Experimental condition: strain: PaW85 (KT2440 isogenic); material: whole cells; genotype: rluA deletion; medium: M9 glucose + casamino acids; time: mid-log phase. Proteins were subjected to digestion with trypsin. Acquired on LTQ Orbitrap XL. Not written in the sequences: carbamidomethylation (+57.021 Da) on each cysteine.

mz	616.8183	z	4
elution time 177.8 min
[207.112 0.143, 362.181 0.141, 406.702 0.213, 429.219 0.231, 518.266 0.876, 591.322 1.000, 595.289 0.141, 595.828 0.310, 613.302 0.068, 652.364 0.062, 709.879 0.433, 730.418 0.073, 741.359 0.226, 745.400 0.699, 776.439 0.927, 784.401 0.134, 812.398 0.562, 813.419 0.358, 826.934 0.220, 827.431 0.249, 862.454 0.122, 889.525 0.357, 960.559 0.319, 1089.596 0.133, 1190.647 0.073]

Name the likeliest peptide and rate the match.
TGRNPSQAYADLTEALGKPFATR (0.95)

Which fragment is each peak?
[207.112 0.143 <?>, 362.181 0.141 <b7-H2O++>, 406.702 0.213 <b8++>, 429.219 0.231 <b4>, 518.266 0.876 <?>, 591.322 1.000 <y5>, 595.289 0.141 <b6-H2O>, 595.828 0.310 <y11++>, 613.302 0.068 <b6>, 652.364 0.062 <y12++>, 709.879 0.433 <y13++>, 730.418 0.073 <?>, 741.359 0.226 <b7>, 745.400 0.699 <y14++>, 776.439 0.927 <y7>, 784.401 0.134 <a8>, 812.398 0.562 <b8>, 813.419 0.358 <?>, 826.934 0.220 <y15++>, 827.431 0.249 <y15++ isotope>, 862.454 0.122 <y16++>, 889.525 0.357 <y8>, 960.559 0.319 <y9>, 1089.596 0.133 <y10>, 1190.647 0.073 <y11>]